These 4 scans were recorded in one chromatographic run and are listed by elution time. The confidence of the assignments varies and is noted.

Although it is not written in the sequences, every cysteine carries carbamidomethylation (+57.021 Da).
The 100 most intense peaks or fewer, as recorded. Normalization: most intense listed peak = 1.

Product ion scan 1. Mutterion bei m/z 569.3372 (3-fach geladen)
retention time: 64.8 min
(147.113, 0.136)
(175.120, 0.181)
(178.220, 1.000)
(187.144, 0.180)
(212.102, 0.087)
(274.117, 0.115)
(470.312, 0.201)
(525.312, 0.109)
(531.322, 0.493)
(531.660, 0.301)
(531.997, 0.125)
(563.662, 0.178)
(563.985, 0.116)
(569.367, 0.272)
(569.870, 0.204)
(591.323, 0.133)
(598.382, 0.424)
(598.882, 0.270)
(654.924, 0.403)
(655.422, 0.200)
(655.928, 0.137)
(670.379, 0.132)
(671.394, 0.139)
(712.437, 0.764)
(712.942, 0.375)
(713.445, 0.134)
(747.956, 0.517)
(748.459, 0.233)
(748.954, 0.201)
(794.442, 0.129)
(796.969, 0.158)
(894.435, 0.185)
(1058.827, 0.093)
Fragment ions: no assignments
Leading candidate: unassigned
Observed mass: 1704.990 Da

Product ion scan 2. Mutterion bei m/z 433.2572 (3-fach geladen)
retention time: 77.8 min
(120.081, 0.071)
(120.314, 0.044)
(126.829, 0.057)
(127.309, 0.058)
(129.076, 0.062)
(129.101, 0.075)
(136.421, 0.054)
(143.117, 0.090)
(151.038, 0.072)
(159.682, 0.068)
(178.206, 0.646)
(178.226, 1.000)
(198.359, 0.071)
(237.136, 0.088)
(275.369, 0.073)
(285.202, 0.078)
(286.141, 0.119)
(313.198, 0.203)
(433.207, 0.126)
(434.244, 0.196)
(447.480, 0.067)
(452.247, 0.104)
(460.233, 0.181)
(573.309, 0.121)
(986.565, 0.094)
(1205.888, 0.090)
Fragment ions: no assignments
Leading candidate: unknown
Observed mass: 1296.750 Da

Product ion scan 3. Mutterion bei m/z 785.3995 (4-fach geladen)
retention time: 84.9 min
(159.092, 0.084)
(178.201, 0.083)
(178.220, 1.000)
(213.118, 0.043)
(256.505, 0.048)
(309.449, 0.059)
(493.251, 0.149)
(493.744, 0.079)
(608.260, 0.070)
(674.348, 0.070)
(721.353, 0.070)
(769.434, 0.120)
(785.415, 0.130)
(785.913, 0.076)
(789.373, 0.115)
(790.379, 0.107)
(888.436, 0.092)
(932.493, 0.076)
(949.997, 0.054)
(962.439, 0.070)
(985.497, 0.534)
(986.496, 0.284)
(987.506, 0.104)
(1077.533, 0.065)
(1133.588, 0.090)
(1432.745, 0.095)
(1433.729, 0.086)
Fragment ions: no assignments
Leading candidate: unidentified
Observed mass: 3137.569 Da

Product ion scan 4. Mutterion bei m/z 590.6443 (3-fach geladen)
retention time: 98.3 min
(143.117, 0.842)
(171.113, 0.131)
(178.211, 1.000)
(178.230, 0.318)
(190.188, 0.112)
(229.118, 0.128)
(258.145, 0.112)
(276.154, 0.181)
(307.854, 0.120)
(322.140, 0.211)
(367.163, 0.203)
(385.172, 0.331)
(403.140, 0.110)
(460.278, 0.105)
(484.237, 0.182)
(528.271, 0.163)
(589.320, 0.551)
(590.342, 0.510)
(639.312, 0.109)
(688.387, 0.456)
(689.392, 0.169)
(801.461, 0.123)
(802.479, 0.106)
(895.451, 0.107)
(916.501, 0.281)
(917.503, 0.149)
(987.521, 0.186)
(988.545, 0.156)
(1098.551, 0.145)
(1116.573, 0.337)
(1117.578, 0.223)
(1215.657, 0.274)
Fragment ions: no assignments
Leading candidate: unknown
Observed mass: 1768.911 Da

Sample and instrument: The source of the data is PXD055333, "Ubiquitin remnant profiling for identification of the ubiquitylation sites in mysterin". This sample is of Homo sapiens origin. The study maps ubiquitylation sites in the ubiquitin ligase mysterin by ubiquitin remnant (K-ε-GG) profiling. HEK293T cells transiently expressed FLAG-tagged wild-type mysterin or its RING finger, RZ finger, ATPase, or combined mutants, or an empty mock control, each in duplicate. Sample details: strain: HEK293T; material: cells; genotype: mysterin RING finger and ATPase mutant (H4014N/K2426A/K2775A) overexpression; extract: K-ε-GG ubiquitin remnant peptide enrichment. Proteolytic enzyme: trypsin. Acquisition details: instrument Orbitrap Fusion Lumos, fragmentation HCD.